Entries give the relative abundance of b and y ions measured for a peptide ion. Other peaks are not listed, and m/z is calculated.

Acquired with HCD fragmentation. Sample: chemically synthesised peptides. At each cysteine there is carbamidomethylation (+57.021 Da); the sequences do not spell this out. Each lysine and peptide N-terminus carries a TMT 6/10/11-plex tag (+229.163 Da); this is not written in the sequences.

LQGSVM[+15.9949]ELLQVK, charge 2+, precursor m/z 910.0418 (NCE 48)
Mz 343.254 Int 999 b1
Mz 376.276 Int 719 y1
Mz 471.313 Int 470 b2
Mz 475.344 Int 320 y2
Mz 528.334 Int 280 b3
Mz 603.403 Int 140 y3
Mz 615.366 Int 490 b4
Mz 714.435 Int 260 b5
Mz 716.487 Int 90 y4
Mz 829.571 Int 30 y5
Mz 861.470 Int 20 b6
Mz 958.613 Int 10 y6
Mz 990.513 Int 20 b7

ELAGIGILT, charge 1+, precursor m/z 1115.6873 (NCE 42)
Mz 359.213 Int 999 b1
Mz 472.297 Int 599 b2
Mz 543.334 Int 529 b3
Mz 600.355 Int 819 b4
Mz 713.440 Int 160 b5
Mz 770.461 Int 280 b6
Mz 883.545 Int 20 b7

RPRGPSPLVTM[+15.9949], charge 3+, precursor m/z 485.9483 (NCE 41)
Mz 166.053 Int 739 y1
Mz 267.101 Int 360 y2
Mz 320.216 Int 30 b3++
Mz 348.727 Int 30 b4++
Mz 386.271 Int 90 b1
Mz 397.253 Int 30 b5++
Mz 440.769 Int 100 b6++
Mz 489.296 Int 350 b7++
Mz 545.838 Int 999 b8++
Mz 595.372 Int 160 b9++
Mz 977.584 Int 50 b7
Mz 1090.668 Int 70 b8

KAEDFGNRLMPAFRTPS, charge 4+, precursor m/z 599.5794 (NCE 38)
Mz 203.103 Int 340 y2
Mz 294.218 Int 68 b1++
Mz 304.150 Int 45 y3
Mz 329.736 Int 68 b2++
Mz 388.208 Int 68 y7++
Mz 394.258 Int 114 b3++
Mz 451.771 Int 659 b4++
Mz 459.594 Int 136 b8+++
Mz 460.251 Int 45 y4
Mz 497.289 Int 68 b9+++
Mz 525.305 Int 114 b5++
Mz 540.969 Int 68 b10+++
Mz 553.816 Int 136 b6++
Mz 573.320 Int 91 b11+++
Mz 588.321 Int 91 y10++
Mz 596.999 Int 227 b12+++
Mz 610.837 Int 136 b7++
Mz 646.022 Int 68 b13+++
Mz 678.357 Int 45 y6
Mz 747.388 Int 999 y13++
Mz 775.410 Int 409 y7
Mz 894.995 Int 45 b12++
Mz 904.941 Int 68 y16++
Mz 906.450 Int 114 y8
Mz 968.529 Int 45 b13++
Mz 1019.534 Int 114 y9

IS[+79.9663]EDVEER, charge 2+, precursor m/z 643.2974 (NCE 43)
Mz 175.119 Int 999 y1
Mz 304.162 Int 769 y2
Mz 343.254 Int 230 b1
Mz 433.204 Int 40 y3
Mz 532.273 Int 480 y4
Mz 647.299 Int 90 y5
Mz 754.322 Int 30 b4
Mz 776.342 Int 30 y6

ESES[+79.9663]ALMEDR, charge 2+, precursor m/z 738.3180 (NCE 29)
Mz 175.119 Int 999 y1
Mz 290.146 Int 609 y2
Mz 359.213 Int 300 b1
Mz 419.188 Int 110 y3
Mz 446.245 Int 100 b2
Mz 550.229 Int 130 y4
Mz 575.287 Int 160 b3
Mz 663.313 Int 120 y5
Mz 734.350 Int 270 y6
Mz 813.323 Int 30 b5
Mz 1301.517 Int 60 b9

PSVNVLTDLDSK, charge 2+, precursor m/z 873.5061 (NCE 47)
Mz 376.276 Int 310 y1
Mz 414.255 Int 979 b2
Mz 463.308 Int 919 y2
Mz 513.323 Int 350 b3
Mz 560.327 Int 10 y8++
Mz 578.335 Int 110 y3
Mz 627.366 Int 999 b4
Mz 691.419 Int 160 y4
Mz 726.435 Int 240 b5
Mz 806.446 Int 40 y5
Mz 839.519 Int 70 b6
Mz 907.493 Int 50 y6
Mz 940.567 Int 20 b7
Mz 1020.577 Int 40 y7
Mz 1055.593 Int 80 b8
Mz 1233.689 Int 10 y9

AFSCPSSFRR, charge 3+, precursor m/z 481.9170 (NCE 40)
Mz 166.114 Int 20 y2++
Mz 175.119 Int 999 y1
Mz 239.648 Int 20 y3++
Mz 283.164 Int 50 y4++
Mz 301.207 Int 669 b1
Mz 331.220 Int 30 y2
Mz 375.206 Int 150 y6++
Mz 448.276 Int 809 b2
Mz 455.222 Int 50 y7++
Mz 498.738 Int 60 y8++
Mz 535.308 Int 709 b3
Mz 565.320 Int 40 y4
Mz 572.272 Int 80 y9++
Mz 635.316 Int 380 b9++
Mz 652.353 Int 70 y5
Mz 695.338 Int 220 b4
Mz 749.405 Int 140 y6
Mz 879.423 Int 30 b6
Mz 996.468 Int 40 y8

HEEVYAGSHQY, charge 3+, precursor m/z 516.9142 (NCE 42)
Mz 182.081 Int 40 y1
Mz 184.118 Int 90 b1++
Mz 248.639 Int 240 b2++
Mz 310.140 Int 40 y2
Mz 313.161 Int 509 b3++
Mz 362.695 Int 80 b4++
Mz 367.229 Int 739 b1
Mz 444.227 Int 10 b5++
Mz 447.199 Int 120 y3
Mz 496.272 Int 559 b2
Mz 534.231 Int 40 y4
Mz 591.252 Int 80 y5
Mz 625.314 Int 999 b3
Mz 662.289 Int 110 y6
Mz 724.383 Int 230 b4
Mz 825.353 Int 40 y7
Mz 887.446 Int 20 b5
Mz 958.483 Int 10 b6
Mz 1015.505 Int 10 b7

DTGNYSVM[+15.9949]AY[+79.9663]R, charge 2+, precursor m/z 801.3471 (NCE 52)
Mz 175.119 Int 999 y1
Mz 345.197 Int 969 b1
Mz 418.149 Int 170 y2
Mz 446.245 Int 270 b2
Mz 489.186 Int 220 y3
Mz 503.266 Int 360 b3
Mz 617.309 Int 849 b4
Mz 629.252 Int 30 y10++
Mz 780.373 Int 200 b5
Mz 867.405 Int 140 b6
Mz 966.473 Int 20 b7
Mz 1113.508 Int 40 b8